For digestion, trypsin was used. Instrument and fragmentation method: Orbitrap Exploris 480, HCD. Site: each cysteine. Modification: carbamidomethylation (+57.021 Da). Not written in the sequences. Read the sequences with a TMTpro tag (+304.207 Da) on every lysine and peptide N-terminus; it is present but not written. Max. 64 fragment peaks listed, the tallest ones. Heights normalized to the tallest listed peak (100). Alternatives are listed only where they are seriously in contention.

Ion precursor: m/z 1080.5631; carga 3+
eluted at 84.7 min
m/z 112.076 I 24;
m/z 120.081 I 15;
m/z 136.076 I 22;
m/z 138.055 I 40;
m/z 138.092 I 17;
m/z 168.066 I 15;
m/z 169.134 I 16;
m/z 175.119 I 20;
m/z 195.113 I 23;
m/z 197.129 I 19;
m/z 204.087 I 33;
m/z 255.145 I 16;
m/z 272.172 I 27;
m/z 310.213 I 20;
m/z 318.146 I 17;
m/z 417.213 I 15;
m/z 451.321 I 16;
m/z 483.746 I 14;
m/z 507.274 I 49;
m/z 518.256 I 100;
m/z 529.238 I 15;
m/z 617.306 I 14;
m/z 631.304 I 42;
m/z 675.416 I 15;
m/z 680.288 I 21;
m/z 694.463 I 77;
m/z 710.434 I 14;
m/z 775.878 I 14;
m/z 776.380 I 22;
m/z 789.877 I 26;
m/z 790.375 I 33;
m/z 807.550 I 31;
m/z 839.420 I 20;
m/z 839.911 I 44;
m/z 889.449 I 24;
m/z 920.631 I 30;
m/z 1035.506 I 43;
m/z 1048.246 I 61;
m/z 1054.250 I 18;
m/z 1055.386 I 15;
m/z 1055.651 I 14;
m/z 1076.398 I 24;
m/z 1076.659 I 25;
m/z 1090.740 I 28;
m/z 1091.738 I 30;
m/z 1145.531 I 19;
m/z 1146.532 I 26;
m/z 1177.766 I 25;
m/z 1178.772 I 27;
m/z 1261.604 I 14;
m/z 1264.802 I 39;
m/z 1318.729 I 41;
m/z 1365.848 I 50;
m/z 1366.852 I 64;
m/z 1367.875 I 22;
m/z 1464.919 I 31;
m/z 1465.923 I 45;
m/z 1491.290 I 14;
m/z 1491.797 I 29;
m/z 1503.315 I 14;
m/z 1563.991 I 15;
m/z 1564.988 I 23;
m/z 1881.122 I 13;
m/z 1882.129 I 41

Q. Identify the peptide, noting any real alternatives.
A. {"SDSRSES(+79.97)PEPGYVVTSSGLLLPVLLPR": "90%"}

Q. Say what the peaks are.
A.
175.119	y1
272.172	y2
694.463	y6
807.550	y7
920.631	y8
1090.740	y10
1177.766	y11
1264.802	y12
1365.848	y13
1464.919	y14
1563.991	y15
1881.122	y18
507.274	b2
483.746	b6^2
680.288	b9^2
255.145	y2-NH3
1035.506	b7-H3PO4
518.256	b7-H3PO4^2
1261.604	b9-H3PO4
631.304	b9-H3PO4^2
789.877	b12-H3PO4^2
169.134	int PV-CO
197.129	int PV
310.213	int LPV
318.146	int PGY
417.213	int PGYV
136.076	Imm-Y
790.375	b12-H3PO4^2+i
1091.738	y10+i
1178.772	y11+i
1366.852	y13+i
1465.923	y14+i
1564.988	y15+i

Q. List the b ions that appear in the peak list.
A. b2, b6 and b9.

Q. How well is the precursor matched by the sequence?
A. The calculated m/z comes out at 1080.5676, for an error of -4.2 ppm.